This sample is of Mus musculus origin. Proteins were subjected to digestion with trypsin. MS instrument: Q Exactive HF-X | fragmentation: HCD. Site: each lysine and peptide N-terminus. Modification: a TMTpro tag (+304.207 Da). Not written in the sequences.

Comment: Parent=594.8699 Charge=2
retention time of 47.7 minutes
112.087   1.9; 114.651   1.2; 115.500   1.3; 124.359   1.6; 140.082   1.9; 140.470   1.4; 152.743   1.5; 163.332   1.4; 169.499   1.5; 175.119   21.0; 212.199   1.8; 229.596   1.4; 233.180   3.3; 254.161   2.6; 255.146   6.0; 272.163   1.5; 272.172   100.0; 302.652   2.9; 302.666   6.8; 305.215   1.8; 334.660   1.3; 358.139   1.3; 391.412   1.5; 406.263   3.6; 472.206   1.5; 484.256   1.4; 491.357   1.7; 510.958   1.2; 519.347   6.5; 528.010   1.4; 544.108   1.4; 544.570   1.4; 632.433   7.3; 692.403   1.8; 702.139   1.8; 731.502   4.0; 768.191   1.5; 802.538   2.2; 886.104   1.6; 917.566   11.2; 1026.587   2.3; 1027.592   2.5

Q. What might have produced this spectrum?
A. TLLVADPR - 99%

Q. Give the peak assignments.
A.
| m/z | ion |
|---|---|
| 175.119 | y1 |
| 272.172 | y2 |
| 406.263 | b1 |
| 519.347 | b2 |
| 632.433 | b3 |
| 731.502 | b4 |
| 802.538 | b5 |
| 917.566 | b6 |
| 254.161 | y2-H2O |
| 255.146 | y2-NH3 |
| 491.357 | a2 |
| 112.087 | immonium R-NH3 |
| 305.215 | whole tag |

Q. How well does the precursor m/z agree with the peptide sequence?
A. The expected m/z is 594.8672, making the error +4.5 ppm.

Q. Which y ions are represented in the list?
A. y1 and y2.

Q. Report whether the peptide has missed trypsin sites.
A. No.

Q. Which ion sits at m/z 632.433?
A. The ion b3 accounts for m/z 632.433: the first 3 residues (TLL), charge 1+.